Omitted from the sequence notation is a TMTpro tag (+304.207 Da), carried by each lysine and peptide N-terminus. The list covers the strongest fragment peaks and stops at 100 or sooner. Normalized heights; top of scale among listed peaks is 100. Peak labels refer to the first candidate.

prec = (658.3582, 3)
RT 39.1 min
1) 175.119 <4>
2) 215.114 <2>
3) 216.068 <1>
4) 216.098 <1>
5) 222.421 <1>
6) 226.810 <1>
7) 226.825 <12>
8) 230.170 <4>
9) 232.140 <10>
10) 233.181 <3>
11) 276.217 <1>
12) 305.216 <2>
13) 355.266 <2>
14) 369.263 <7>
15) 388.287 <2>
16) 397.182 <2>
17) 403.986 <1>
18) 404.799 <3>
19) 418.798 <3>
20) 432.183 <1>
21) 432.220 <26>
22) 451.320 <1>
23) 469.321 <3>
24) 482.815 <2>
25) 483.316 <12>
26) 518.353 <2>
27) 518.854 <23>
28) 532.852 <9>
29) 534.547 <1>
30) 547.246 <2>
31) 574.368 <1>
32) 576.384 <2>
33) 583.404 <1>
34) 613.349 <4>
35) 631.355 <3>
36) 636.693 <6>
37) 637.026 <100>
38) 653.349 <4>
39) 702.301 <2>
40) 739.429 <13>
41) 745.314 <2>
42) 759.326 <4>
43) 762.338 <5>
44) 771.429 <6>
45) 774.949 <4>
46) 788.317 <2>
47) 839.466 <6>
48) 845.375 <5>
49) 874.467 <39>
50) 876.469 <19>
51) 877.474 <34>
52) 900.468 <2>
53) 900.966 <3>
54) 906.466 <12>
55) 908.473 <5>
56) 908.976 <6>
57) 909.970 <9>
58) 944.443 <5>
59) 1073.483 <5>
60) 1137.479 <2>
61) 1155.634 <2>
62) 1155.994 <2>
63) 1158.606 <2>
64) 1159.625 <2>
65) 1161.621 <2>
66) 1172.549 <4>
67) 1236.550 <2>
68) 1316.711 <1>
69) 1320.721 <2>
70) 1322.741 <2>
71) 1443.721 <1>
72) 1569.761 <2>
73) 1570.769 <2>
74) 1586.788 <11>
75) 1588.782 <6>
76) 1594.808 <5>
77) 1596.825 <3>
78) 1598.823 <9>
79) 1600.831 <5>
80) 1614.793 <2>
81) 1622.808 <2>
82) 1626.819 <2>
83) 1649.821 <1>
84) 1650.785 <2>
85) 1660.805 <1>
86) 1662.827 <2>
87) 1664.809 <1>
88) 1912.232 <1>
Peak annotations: 175.119 y1, 232.140 y2, 432.220 y4, 547.246 y5, 762.338 y7, 1137.479 y10, 1236.550 y11, 369.263 b1++, 418.798 b2++, 483.316 b3++, 532.852 b4++, 771.429 b8++, 215.114 y2-NH3, 745.314 y7-NH3, 845.375 y8-CH4SO, 944.443 y9-CH4SO, 1073.483 y10-CH4SO, 1172.549 y11-CH4SO, 637.026 p-CH4SO+++, 305.216 intact tag
Peptide: KVEVM[+15.9949]NTDAEGR
Confidence: 99%
Modifications: oxidation on M5 | Elemental formula: C70[13C]14H143N19[15N]4O28S | Bond coverage: 9 of 11 | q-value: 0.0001

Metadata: Digest: trypsin. The instrument used was Orbitrap Fusion Lumos.